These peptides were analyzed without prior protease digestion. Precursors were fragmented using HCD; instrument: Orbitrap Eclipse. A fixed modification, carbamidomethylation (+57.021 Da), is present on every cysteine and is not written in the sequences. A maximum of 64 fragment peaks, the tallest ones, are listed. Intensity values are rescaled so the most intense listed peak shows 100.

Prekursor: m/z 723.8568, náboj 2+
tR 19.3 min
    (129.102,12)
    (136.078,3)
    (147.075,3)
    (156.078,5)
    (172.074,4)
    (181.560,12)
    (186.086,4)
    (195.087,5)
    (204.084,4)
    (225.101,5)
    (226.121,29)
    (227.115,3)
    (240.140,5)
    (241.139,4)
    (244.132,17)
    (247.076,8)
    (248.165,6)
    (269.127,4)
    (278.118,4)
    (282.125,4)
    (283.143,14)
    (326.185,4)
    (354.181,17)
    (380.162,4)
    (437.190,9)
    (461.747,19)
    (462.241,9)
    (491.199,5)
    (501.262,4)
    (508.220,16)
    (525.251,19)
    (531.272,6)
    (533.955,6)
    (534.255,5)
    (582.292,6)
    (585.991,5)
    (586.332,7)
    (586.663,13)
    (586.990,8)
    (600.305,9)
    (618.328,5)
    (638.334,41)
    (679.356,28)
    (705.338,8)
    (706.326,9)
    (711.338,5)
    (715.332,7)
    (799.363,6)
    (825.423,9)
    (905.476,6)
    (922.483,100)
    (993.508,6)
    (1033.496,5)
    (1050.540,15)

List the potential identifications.
GNPQGAPPQGGNKPQ, probability 0.99

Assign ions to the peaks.
147.08: y1
172.07: b2
226.12: y2-H2O
244.13: y2
269.13: b3
283.14: PQG internal
354.18: PQGA internal
380.16: b4-NH3
437.19: b5-NH3
461.75: y9^2
508.22: b6-NH3
525.25: b6
600.31: y6
638.33: y13^2
711.34: y7-NH3
825.42: y8
922.48: y9
993.51: y10
1033.50: y11-NH3
1050.54: y11

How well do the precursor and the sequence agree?
The expected m/z is 723.8578, making the error -1.4 ppm.